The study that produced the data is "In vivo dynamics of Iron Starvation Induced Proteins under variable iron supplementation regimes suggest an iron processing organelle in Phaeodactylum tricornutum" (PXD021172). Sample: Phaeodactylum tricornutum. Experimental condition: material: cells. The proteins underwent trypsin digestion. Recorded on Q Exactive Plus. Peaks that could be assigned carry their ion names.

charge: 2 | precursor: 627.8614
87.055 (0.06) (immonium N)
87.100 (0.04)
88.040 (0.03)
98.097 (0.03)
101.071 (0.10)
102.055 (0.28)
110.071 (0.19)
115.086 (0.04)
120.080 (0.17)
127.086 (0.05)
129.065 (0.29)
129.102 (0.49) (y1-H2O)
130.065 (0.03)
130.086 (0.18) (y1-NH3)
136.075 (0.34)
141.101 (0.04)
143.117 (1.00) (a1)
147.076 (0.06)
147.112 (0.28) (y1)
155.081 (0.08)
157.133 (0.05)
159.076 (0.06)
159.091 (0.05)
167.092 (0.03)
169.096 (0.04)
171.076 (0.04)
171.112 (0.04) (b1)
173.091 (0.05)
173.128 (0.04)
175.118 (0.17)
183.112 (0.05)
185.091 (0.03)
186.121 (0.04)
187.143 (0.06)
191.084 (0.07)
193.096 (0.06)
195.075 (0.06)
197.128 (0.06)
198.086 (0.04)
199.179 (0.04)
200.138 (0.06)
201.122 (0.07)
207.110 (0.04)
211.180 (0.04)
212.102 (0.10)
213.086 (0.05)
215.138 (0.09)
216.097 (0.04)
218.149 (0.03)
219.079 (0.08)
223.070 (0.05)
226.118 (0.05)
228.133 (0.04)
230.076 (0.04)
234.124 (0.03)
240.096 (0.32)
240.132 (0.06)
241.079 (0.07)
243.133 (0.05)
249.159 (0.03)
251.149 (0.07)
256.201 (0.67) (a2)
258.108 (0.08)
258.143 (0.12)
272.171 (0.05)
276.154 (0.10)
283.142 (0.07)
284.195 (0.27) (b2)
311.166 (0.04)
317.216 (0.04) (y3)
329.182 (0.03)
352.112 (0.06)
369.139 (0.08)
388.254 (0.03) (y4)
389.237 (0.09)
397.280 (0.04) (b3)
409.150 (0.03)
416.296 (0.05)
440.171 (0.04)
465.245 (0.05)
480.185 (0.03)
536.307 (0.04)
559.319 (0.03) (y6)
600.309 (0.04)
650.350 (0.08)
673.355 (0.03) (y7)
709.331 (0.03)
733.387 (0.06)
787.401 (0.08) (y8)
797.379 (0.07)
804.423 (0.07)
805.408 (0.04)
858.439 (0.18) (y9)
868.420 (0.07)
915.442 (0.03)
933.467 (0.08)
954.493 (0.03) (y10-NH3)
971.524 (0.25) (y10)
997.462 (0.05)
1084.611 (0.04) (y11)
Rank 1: (cam)-ILIANNGNAAVK
Conf.: 0.85
Lower-ranked matches: none in contention
Modified residues: carbamidomethylation on the N-terminus
Elemental formula: C54H95N17O17
Precursor error: -0.7 ppm
Bond coverage: 9 of 11
Precursor neutral mass: 1253.708 Da